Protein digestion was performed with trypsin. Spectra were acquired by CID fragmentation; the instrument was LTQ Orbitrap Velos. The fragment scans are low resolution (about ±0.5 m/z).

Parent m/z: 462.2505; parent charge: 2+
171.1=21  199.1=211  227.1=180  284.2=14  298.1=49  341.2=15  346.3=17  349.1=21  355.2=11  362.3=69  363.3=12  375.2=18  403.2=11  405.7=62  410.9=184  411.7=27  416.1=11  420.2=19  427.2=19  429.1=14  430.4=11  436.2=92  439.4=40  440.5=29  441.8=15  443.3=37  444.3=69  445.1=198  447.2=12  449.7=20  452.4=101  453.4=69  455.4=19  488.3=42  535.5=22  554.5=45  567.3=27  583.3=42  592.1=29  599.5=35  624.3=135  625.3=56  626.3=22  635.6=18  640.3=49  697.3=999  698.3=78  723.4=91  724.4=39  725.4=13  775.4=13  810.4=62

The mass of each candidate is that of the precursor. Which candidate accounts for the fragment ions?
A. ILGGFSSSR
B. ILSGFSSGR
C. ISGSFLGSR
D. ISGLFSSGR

Final answer: A, ILGGFSSSR.

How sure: almost certain, 99%
Peak labels: 349.1 -> y3, 436.2 -> y4, 583.3 -> y5, 640.3 -> y6, 697.3 -> y7, 810.4 -> y8, 405.7 -> y8++, 227.1 -> b2, 341.2 -> b4, 488.3 -> b5, 199.1 -> a2, 698.3 -> y7 isotope